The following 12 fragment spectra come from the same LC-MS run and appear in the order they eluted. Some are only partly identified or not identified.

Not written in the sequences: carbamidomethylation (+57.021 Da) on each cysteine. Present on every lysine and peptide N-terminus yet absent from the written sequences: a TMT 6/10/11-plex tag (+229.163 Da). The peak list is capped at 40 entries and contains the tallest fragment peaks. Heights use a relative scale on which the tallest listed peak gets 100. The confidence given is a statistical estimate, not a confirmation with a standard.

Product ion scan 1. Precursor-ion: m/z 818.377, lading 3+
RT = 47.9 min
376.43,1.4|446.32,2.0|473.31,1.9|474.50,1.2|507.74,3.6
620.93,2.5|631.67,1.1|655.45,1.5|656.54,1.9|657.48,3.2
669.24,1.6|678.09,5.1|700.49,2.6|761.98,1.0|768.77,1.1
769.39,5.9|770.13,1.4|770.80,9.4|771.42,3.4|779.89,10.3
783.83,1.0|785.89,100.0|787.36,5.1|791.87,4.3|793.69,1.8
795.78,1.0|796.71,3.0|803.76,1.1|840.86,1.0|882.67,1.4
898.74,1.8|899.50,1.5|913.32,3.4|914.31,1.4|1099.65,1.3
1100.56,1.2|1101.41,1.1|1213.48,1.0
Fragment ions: 657.48 is y6, 507.74 is y7(2+), 620.93 is y9(2+), 678.09 is y10(2+), 770.80 is y12(2+), 913.32 is b6, 700.49 is b5-H3PO4, 785.89 is prec-H3PO4(3+), 914.31 is b6 M+1
First choice: S[+79.9663]EANSN[+0.9840]GENPEKPGCPAR, weak

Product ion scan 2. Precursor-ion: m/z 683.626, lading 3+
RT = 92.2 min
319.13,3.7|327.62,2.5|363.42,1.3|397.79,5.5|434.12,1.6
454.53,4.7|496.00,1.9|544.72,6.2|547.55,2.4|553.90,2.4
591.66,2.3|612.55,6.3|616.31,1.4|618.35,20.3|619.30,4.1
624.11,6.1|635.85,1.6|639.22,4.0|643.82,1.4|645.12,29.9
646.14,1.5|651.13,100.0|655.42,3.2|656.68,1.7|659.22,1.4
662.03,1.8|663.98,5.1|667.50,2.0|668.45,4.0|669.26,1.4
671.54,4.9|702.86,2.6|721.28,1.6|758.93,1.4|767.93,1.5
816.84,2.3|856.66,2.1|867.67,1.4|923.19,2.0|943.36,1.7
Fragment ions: 547.55 is y5, 856.66 is y8, 668.45 is b10(2+), 397.79 is b5-H3PO4(2+), 454.53 is b6-H3PO4(2+), 624.11 is b9-H2O(2+), 702.86 is b11-H3PO4(2+), 651.13 is prec-H3PO4(3+)
First choice: S[+79.9663]RTAS[+79.9663]LTSAAS[+79.9663]IDGSR, weak or SRT[+79.9663]AS[+79.9663]LTSAAS[+79.9663]IDGSR, very weak or S[+79.9663]RT[+79.9663]ASLTSAAS[+79.9663]IDGSR, very weak or S[+79.9663]RTAS[+79.9663]LTS[+79.9663]AASIDGSR, very weak
The fragments leave the site open.

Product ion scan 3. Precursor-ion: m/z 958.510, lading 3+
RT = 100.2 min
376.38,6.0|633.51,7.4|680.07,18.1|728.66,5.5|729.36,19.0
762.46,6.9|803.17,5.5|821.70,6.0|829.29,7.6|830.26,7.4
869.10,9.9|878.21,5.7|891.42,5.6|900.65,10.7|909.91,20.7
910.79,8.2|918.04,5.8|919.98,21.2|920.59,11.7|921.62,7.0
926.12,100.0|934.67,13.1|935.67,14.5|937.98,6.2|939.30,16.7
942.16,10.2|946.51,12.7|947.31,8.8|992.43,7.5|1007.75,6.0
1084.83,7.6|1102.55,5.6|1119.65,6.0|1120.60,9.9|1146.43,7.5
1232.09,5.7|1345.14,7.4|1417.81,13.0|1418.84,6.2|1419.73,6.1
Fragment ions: 376.38 is y1, 633.51 is y4, 762.46 is y5, 1119.65 is y8, 1417.81 is y12, 729.36 is b9(2+), 821.70 is b12(2+), 878.21 is b13(2+), 942.16 is b14(2+), 1102.55 is y8-NH3, 680.07 is b9-H3PO4(2+), 829.29 is b13-H3PO4(2+), 869.10 is b13-H2O(2+), 1007.75 is b16-H3PO4(2+), 926.12 is prec-H3PO4(3+), 1418.84 is y12 M+1
First choice: QKSAT[+79.9663]SLSN[+0.9840]GGAIQTQESGIK, weak

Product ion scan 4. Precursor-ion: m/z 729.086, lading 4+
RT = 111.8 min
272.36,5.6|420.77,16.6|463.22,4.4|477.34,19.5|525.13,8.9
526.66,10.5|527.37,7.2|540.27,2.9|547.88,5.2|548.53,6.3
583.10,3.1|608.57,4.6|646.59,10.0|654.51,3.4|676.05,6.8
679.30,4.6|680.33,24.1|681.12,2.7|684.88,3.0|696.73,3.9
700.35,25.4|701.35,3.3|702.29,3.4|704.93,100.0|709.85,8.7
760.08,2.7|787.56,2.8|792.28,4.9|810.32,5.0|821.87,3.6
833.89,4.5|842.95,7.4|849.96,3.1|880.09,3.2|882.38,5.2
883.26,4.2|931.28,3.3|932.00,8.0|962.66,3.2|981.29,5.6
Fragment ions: 272.36 is y2, 540.27 is y4, 849.96 is y12(2+), 420.77 is b6(2+), 477.34 is b7(2+), 526.66 is b8(2+), 525.13 is b10(3+), 882.38 is y13-H3PO4(2+), 704.93 is prec-H3PO4(4+)
First choice: TDHGAEIVYKS[+79.9663]PVVS[+79.9663]GDTS[+79.9663]PR, weak or TDHGAEIVYKS[+79.9663]PVVSGDT[+79.9663]S[+79.9663]PR, very weak or TDHGAEIVY[+79.9663]KS[+79.9663]PVVSGDTS[+79.9663]PR, very weak or TDHGAEIVYKS[+79.9663]PVVS[+79.9663]GDT[+79.9663]SPR, very weak
The fragments leave the site open.

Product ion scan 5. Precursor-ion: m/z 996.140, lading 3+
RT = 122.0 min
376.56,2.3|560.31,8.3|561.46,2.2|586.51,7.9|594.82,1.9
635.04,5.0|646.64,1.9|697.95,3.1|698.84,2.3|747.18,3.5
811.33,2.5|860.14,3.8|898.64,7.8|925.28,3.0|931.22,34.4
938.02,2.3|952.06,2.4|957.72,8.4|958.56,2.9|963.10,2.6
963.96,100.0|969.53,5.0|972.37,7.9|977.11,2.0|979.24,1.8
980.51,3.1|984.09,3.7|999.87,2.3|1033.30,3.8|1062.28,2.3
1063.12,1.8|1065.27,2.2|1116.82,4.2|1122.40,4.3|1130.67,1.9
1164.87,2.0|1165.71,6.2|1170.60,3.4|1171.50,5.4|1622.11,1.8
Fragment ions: 560.31 is y3, 952.06 is b16(2+), 697.95 is y9-H3PO4(2+), 1164.87 is b18-H3PO4(2+), 963.96 is prec-H3PO4(3+), 561.46 is y3 M+1
First choice: TESVTSGPLS[+79.9663]PEGS[+79.9663]PSKS[+79.9663]PSK, weak or TESVTS[+79.9663]GPLSPEGS[+79.9663]PSKS[+79.9663]PSK, very weak or TESVTSGPLS[+79.9663]PEGS[+79.9663]PS[+79.9663]KSPSK, very weak
The fragments leave the site open.

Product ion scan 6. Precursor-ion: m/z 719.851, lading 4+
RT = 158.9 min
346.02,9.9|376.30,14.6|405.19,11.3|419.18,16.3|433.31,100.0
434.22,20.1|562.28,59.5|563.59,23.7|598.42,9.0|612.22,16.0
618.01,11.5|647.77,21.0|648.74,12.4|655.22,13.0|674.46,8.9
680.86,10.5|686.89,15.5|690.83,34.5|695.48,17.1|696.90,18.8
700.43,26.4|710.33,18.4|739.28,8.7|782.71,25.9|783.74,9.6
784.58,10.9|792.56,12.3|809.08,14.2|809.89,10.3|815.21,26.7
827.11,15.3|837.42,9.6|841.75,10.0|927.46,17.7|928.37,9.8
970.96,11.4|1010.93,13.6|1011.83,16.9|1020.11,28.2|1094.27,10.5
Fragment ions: 376.30 is y1, 433.31 is y2, 562.28 is y3, 690.83 is y4, 837.42 is y5, 827.11 is y12(2+), 784.58 is b12(2+), 841.75 is b13(2+), 1020.11 is b16(2+), 927.46 is b7-H3PO4, 792.56 is b13-H3PO4(2+), 970.96 is b16-H3PO4(2+), 695.48 is prec-H3PO4(4+), 434.22 is y2 M+1, 928.37 is b7-H3PO4 M+1
First choice: T[+79.9663]PTEEGTPTSEQNPFLFQEGK with an M+1 precursor, weak or TPTEEGT[+79.9663]PTSEQNPFLFQEGK with an M+1 precursor, very weak or TPT[+79.9663]EEGTPTSEQNPFLFQEGK with an M+1 precursor, very weak or TPTEEGTPT[+79.9663]SEQNPFLFQEGK with an M+1 precursor, very weak
The fragments leave the site open.

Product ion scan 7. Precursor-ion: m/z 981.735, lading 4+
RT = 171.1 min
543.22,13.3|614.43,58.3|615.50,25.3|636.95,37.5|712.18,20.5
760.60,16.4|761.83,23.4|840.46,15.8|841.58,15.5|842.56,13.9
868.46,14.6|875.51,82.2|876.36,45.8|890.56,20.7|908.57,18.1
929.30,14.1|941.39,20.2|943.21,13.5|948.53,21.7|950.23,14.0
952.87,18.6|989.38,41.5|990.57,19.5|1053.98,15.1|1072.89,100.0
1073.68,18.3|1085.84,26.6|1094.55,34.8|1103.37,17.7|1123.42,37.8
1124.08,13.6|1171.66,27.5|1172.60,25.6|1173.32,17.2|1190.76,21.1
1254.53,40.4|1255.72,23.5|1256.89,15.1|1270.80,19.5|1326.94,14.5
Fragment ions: 875.51 is y6, 989.38 is y7, 1072.89 is y18(2+), 543.22 is b3, 614.43 is b4, 840.46 is b6, 1171.66 is b9, 636.95 is b10(2+), 1103.37 is b18(2+), 1053.98 is b17(2+) or b18-H3PO4(2+), 615.50 is b4 M+1, 876.36 is y6 M+1, 990.57 is y7 M+1
First choice: AELAPETTETPVET[+79.9663]PETVQATDLSLNPEEGSK with an M+2 precursor, weak or AELAPETTET[+79.9663]PVETPETVQATDLSLNPEEGSK with an M+2 precursor, very weak or AELAPETTETPVETPETVQATDLS[+79.9663]LNPEEGSK with an M+2 precursor, very weak or AELAPETTETPVETPET[+79.9663]VQATDLSLNPEEGSK with an M+2 precursor, very weak
The fragments leave the site open.

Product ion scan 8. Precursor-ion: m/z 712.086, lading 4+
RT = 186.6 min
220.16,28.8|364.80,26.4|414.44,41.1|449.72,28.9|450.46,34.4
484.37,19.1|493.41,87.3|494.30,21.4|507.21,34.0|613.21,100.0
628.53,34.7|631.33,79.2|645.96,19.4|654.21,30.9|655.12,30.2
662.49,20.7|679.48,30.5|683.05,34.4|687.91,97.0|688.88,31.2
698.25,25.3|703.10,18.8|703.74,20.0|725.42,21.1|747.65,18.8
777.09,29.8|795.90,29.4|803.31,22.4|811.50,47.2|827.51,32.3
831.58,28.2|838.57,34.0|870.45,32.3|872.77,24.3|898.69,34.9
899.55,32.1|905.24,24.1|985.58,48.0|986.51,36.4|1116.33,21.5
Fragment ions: 220.16 is y2, 507.21 is y5, 654.21 is y6, 631.33 is b5, 364.80 is b6(2+), 827.51 is b7, 898.69 is b8, 985.58 is b9, 687.91 is prec-H3PO4(4+), 986.51 is b9 M+1
First choice: ASTAAPVASPAAPS[+79.9663]PGSSGGGGFFSSLSN, weak or ASTAAPVASPAAPSPGSS[+79.9663]GGGGFFSSLSN, very weak or ASTAAPVASPAAPSPGS[+79.9663]SGGGGFFSSLSN, very weak
The fragments leave the site open.

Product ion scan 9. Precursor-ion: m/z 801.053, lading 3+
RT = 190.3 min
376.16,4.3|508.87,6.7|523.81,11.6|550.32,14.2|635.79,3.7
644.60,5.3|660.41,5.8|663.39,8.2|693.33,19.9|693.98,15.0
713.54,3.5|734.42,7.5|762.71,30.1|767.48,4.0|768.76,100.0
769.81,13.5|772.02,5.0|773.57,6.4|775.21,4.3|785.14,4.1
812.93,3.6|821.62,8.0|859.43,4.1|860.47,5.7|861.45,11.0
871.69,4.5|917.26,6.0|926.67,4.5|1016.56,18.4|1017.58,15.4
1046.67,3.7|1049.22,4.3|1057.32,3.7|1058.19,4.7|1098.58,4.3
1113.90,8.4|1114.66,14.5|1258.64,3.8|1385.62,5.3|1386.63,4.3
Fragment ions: 550.32 is y4, 663.39 is y5, 734.42 is y6, 821.62 is y7, 1046.67 is y9, 523.81 is y9(2+), 635.79 is y11(2+), 1385.62 is y12, 693.33 is y12(2+), 871.69 is y16(2+), 660.41 is b4, 773.57 is b5, 860.47 is b6, 1016.56 is b8, 926.67 is b16(2+), 1113.90 is b19(2+), 644.60 is y12-H3PO4(2+), 762.71 is y14-H2O(2+) or y14-NH3(2+), 768.76 is prec-H3PO4(3+)
First choice: NMANLSGVN[+0.9840]GS[+79.9663]PQSALDFIR, strong

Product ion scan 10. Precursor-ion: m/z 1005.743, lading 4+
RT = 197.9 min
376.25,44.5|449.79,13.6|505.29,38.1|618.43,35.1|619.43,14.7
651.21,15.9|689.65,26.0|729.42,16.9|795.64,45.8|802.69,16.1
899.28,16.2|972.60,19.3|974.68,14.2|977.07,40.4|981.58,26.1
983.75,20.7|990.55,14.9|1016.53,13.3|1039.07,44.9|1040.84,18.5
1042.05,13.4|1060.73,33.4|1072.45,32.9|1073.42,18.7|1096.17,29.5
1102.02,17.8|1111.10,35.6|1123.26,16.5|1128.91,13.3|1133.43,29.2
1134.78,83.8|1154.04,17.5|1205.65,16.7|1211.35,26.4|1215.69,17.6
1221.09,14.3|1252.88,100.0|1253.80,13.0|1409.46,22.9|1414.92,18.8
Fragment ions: 376.25 is y1, 505.29 is y2, 618.43 is y3, 802.69 is y5, 1060.73 is y7, 972.60 is y14(2+), 1215.69 is y18(2+), 795.64 is b10(2+), 1096.17 is b15(2+), 1211.35 is b17(2+), 449.79 is b4-H3PO4(2+), 1252.88 is b18-H3PO4(2+), 689.65 is b9-H3PO4(2+) or y4, 1414.92 is b20(2+) or y23-H3PO4(2+), 619.43 is y3 M+1
First choice: KLES[+79.9663]PPPSTNPFLEDETT[+79.9663]PEMEELALEK with an M+1 precursor, weak or KLES[+79.9663]PPPSTNPFLEDET[+79.9663]TPEMEELALEK with an M+1 precursor, very weak or KLESPPPS[+79.9663]TNPFLEDETT[+79.9663]PEMEELALEK with an M+1 precursor, very weak or KLES[+79.9663]PPPSTN[+0.9840]PFLEDETT[+79.9663]PEMEELALEK, very weak

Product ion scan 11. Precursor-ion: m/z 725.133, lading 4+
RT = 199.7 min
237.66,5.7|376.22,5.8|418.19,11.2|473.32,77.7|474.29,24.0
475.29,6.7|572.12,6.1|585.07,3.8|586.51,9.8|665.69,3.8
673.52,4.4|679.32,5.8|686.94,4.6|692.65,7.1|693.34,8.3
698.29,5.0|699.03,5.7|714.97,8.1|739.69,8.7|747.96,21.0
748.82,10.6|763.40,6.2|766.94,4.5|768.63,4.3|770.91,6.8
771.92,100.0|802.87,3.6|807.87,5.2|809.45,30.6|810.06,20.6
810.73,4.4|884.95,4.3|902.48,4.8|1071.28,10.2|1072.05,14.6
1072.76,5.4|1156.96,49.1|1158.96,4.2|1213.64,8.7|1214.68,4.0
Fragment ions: 376.22 is y1, 586.51 is y3, 807.87 is b13(2+), 1071.28 is b17(2+), 739.69 is y5-NH3, 473.32 is y2 or b3
First choice: GVSFGSGQLPPY[+79.9663]DHLFEVALPK with an M+1 precursor, weak or GVSFGS[+79.9663]GQLPPYDHLFEVALPK with an M+1 precursor, very weak or GVS[+79.9663]FGSGQLPPYDHLFEVALPK with an M+1 precursor, very weak or SDRGM[+15.9949]VAYGADGFRDFHAIIPK, very weak

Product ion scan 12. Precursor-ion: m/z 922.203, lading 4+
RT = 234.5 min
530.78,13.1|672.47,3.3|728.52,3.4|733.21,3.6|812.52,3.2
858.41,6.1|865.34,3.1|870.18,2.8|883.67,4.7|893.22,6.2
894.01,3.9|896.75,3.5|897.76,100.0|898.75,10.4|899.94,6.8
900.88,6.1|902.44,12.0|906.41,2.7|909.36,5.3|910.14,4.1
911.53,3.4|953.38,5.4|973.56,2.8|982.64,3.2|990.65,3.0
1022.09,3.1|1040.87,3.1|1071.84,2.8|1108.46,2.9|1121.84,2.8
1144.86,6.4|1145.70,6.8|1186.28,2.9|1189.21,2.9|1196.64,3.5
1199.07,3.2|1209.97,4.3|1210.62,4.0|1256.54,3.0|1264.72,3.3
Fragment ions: none
First choice: unassigned

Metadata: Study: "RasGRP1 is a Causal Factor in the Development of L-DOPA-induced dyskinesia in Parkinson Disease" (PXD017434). Source species: Mus musculus. Proteolysis: trypsin. Precursors were fragmented using CID; instrument: Orbitrap Fusion. MS2 resolution: low (0.5 m/z tolerance).